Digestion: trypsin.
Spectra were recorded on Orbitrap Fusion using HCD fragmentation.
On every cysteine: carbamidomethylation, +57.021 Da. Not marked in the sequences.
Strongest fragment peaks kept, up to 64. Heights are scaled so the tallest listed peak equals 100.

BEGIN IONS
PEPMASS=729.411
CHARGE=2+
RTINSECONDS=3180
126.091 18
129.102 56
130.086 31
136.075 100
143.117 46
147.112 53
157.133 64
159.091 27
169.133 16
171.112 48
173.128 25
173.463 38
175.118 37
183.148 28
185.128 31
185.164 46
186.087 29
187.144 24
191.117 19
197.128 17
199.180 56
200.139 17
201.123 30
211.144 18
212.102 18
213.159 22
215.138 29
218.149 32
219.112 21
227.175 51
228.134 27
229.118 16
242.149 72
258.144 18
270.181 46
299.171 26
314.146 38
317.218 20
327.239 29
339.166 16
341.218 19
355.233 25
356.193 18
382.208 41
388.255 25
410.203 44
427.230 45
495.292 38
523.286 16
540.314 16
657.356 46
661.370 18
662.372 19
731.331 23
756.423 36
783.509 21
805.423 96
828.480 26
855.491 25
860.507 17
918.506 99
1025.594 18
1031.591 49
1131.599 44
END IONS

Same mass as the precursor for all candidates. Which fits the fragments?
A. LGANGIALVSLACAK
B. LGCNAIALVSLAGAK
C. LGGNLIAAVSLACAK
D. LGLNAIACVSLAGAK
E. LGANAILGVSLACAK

E, that is, LGANAILGVSLACAK. b and y ions that find a matching peak: 5 for A, 3 for B, 4 for C, 4 for D and 10 for E.

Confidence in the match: 99%
Peak labels: 147.112 is y1+, 218.149 is y2+, 805.423 is y8+, 918.506 is y9+, 1031.591 is y10+, 171.112 is b2+, 242.149 is b3+, 356.193 is b4+, 427.230 is b5+, 540.314 is b6+, 129.102 is y1-H2O+, 130.086 is y1-NH3+, 200.139 is y2-H2O+, 201.123 is y2-NH3+, 339.166 is b4-NH3+, 410.203 is b5-NH3+, 523.286 is b6-NH3+, 143.117 is a2+, 270.181 is internal LGV, 299.171 is internal NAI, 314.146 is internal GANA, 355.233 is internal AILG